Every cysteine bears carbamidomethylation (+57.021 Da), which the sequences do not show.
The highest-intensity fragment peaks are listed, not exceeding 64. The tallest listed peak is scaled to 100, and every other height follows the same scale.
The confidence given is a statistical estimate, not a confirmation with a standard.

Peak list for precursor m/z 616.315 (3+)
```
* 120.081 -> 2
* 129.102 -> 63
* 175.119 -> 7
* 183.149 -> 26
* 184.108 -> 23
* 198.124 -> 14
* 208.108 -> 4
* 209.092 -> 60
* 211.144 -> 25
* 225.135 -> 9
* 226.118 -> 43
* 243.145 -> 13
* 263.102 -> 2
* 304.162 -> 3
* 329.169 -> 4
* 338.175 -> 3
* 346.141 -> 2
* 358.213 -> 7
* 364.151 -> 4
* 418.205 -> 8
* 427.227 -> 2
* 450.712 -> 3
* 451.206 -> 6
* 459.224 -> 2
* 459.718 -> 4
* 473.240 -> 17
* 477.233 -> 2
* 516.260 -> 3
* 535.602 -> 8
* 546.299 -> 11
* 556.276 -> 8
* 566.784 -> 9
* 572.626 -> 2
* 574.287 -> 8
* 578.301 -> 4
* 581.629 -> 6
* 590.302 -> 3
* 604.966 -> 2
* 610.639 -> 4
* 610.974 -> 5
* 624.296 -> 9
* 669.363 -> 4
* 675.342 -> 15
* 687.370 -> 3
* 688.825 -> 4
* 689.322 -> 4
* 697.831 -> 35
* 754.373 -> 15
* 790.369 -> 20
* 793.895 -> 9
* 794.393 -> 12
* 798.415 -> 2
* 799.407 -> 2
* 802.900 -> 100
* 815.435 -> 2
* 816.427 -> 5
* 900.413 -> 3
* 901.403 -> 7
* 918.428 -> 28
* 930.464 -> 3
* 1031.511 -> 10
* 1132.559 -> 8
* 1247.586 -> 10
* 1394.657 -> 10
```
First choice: NKPLFDTIQDEKNER
Confidence: confident
Also possible: n/a
Theoretical neutral mass: 1845.9221 Da
Matched intensity: 73%
Bond coverage: 14 of 14
Precursor neutral mass: 1845.923 Da
Order not fixed by the main ion series: none
Annotation: 802.900 -> y13 2+; 226.118 -> b2-NH3; 697.831 -> y11 2+; 918.428 -> y7; 183.149 -> internal-PL-CO; 211.144 -> internal-PL; 790.369 -> y6; 473.240 -> internal-PLFD; 675.342 -> y5; 754.373 -> y12 2+; 243.145 -> b2; 794.393 -> y13-NH3 2+; 546.299 -> y4; 1394.657 -> y11; 1247.586 -> y10; 1031.511 -> y8; 793.895 -> y13-H2O 2+; 225.135 -> b2-H2O; 566.784 -> y9 2+; 624.296 -> y10 2+; 535.602 -> y13 3+; 418.205 -> y3; 1132.559 -> y9; 574.287 -> internal-PLFDT; 175.119 -> y1; 358.213 -> internal-PLF; 901.403 -> y7-NH3; 451.206 -> y7-NH3 2+; 610.974 -> p-NH3 3+ 13C; 816.427 -> b7; 329.169 -> y5-H2O 2+; 689.322 -> y11-NH3 2+; 610.639 -> p-NH3 3+; 364.151 -> internal-FDT; 459.718 -> y7 2+; 688.825 -> y11-H2O 2+; 578.301 -> y14 3+; 900.413 -> y7-H2O; 450.712 -> y7-H2O 2+; 516.260 -> y8 2+; 338.175 -> y5 2+; 687.370 -> internal-PLFDTI; 304.162 -> y2; 263.102 -> internal-FD; 798.415 -> b7-H2O; 120.081 -> imm. F; 477.233 -> internal-LFDT; 346.141 -> internal-FDT-H2O

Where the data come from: Experimental condition: run type: standard. The spectra were recorded with HCD fragmentation. These are synthetic peptides, not a digest.